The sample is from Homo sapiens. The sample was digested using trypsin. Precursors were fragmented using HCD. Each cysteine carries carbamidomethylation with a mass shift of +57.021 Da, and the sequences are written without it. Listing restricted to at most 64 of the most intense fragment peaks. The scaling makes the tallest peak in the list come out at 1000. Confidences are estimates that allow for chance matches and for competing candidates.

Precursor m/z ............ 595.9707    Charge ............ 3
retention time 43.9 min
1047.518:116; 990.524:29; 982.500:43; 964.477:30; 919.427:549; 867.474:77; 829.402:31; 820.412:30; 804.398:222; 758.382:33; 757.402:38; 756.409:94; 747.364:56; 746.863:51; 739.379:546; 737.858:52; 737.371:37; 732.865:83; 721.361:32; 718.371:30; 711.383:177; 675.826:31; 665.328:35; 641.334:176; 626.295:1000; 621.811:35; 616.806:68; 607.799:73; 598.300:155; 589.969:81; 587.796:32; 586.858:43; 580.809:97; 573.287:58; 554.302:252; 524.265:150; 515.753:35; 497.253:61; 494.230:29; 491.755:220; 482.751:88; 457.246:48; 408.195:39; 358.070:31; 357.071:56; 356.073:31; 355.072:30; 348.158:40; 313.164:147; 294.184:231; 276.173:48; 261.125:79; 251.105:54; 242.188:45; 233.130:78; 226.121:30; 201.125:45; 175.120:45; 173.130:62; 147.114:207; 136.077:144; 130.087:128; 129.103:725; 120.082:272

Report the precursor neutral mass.
In daltons, 1784.890, from (m/z − 1.00728) × 3.

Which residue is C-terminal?
K, lysine.

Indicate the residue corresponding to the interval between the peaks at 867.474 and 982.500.
The gap is 115.026, which matches aspartate (D), residue mass 115.027.

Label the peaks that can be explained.
y1	147.11
y2	294.18
y3	457.25
y4	554.30
y5	641.33
y6	804.40
y7	919.43
y8	1047.52
y8^2+	524.27
y9^2+	580.81
b4	497.25
b5	626.30
b6	739.38
b7	867.47
b8	982.50
b8^2+	491.76
b9^2+	573.29
b10^2+	616.81
b11^2+	665.33
b12^2+	746.86
y1-H2O	129.10
y1-NH3	130.09
y2-H2O	276.17
y8-NH3^2+	515.75
b8-H2O^2+	482.75
b10-H2O^2+	607.80
b12-H2O^2+	737.86
a5	598.30
a6	711.38
precursor-H2O^3+	589.97
internal PY-CO	233.13
internal IK	242.19
internal YS	251.11
internal PY	261.13
internal YSP	348.16
internal PYF	408.20
internal KDYS	494.23
imm F	120.08
imm Y	136.08
b12^2+ isotope	747.36

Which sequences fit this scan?
[Carbamyl]-Q[Deamidated]RPAEIKDYSPYFK
Estimated probability: 99%